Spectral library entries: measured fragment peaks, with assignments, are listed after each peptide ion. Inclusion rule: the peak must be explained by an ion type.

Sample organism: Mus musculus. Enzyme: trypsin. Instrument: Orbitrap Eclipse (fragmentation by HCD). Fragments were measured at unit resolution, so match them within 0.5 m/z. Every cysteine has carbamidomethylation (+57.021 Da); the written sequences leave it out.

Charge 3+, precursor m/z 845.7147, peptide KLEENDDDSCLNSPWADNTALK
371.25 129 = b3,
508.29 588 = y9++,
603.93 111 = b10++,
661.21 186 = y6,
729.36 148 = b6,
732.60 472 = y7,
760.87 128 = b13++,
918.52 179 = y8,
959.51 173 = b8,
960.49 118 = b8 M+1,
1015.47 999 = y9,
1016.51 452 = y9 M+1,
1046.47 169 = b9,
1047.40 132 = b9 M+1
Confidence: 99%

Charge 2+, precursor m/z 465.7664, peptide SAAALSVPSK
230.13 551 = b3,
283.18 83 = b4-H2O,
301.21 234 = b4,
331.17 999 = y3,
414.22 118 = b5,
456.64 379 = precursor-H2O++,
517.26 462 = y5,
630.44 644 = y6,
701.57 548 = y7,
772.50 666 = y8
Confidence: 99%